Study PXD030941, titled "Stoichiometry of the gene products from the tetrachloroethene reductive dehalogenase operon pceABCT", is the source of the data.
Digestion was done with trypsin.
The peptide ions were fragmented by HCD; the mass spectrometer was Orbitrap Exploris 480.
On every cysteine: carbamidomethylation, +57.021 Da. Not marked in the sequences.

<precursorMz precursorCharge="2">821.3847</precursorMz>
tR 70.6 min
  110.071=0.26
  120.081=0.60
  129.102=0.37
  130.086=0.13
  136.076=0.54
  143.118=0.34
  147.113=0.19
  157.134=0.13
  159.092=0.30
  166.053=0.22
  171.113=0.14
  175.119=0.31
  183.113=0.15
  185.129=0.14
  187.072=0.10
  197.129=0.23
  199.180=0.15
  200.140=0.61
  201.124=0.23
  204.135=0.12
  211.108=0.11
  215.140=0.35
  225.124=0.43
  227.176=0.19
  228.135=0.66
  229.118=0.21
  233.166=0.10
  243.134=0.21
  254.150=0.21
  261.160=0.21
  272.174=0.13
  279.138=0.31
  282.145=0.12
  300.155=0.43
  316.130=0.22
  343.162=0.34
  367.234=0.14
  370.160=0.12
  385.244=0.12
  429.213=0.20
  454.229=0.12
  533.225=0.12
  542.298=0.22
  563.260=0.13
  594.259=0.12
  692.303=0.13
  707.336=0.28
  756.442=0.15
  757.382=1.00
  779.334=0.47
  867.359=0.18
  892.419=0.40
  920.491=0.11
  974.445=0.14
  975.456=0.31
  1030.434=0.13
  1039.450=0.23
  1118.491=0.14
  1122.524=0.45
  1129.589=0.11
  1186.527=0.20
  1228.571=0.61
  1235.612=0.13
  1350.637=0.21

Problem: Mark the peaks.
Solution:
228.135: b(2)
200.140: a(2)
120.081: imm F
779.334: y(6)
1122.524: y(9)-CH4SO
892.419: y(7)
343.162: b(3)
975.456: y(8)-CH4SO
175.119: y(1)
1039.450: y(8)
1350.637: y(11)-CH4SO
1186.527: y(9)
692.303: y(5)
1235.612: y(10)-CH4SO
563.260: y(4)
211.108: b(2)-NH3

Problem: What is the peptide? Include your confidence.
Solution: NLDLFM(+15.99)LSEEVCR (prob. 99%)

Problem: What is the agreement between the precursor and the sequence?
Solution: Theoretical m/z 821.3842; mass error +0.6 ppm.

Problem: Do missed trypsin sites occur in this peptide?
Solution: No, none.

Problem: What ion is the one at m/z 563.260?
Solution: m/z 563.260 corresponds to y(4), i.e. the last 4 residues (EVCR), charge 1+.